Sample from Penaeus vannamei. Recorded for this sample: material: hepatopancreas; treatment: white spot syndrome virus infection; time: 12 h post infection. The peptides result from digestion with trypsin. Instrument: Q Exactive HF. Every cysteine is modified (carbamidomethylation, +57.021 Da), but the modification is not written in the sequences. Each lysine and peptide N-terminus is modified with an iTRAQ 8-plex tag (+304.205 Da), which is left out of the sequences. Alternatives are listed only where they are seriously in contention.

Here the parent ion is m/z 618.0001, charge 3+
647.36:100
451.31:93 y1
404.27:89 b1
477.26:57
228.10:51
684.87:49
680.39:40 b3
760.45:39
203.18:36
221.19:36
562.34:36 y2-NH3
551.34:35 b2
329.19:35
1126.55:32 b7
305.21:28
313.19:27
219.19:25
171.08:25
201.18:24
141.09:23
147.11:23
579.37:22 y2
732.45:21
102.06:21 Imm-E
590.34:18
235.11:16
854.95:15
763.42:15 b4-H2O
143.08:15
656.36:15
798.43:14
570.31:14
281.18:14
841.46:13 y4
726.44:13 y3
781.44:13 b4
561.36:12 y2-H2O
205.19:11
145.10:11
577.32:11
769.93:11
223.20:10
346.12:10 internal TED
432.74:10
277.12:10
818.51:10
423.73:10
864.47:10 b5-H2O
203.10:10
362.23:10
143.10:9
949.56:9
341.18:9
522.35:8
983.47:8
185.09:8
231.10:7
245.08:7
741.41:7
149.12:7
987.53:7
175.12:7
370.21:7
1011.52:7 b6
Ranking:
- VFETTEDFQK - confident
Modifications: only the fixed ones
Molecular formula: C70[13C]14H130N18[15N]2O26
Precursor mass error: -4.9 ppm
Explained intensity: 33%
Source protein: DUF885 domain-containing protein (C7M84_006195, A0A423TFI1)
Protein's organism: Penaeus vannamei
Observed mass: 1850.978 Da